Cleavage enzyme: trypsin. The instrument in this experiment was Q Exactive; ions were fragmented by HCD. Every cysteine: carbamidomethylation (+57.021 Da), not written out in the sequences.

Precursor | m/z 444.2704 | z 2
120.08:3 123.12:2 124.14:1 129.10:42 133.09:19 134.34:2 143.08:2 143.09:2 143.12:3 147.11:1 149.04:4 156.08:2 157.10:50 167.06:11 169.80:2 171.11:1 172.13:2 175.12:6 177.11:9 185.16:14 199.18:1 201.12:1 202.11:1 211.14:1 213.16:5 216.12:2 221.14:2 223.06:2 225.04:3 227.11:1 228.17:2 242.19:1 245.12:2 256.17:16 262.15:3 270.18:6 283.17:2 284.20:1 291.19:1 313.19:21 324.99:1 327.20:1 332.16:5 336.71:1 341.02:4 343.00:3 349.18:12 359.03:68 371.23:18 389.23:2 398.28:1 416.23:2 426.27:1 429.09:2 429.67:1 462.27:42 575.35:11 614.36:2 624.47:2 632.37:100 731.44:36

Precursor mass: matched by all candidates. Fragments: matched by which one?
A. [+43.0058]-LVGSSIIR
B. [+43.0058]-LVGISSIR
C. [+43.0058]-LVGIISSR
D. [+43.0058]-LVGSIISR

It is C, [+43.0058]-LVGIISSR. Totals of matched b and y ions: 7 for A, 9 for B, 11 for C and 8 for D.

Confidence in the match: 90%
Interpreted peaks: 129.10 a1, 143.12 internal GI-28, 157.10 b1, 171.11 internal GI, 175.12 y1, 201.12 internal IS, 228.17 a2, 245.12 y2-17, 256.17 b2, 262.15 y2, 270.18 internal VGI, 284.20 internal GII, 313.19 b3, 332.16 y3-17, 349.18 y3, 371.23 internal GIIS, 398.28 a4, 426.27 b4, 462.27 y4, 575.35 y5, 614.36 y6-18, 632.37 y6, 731.44 y7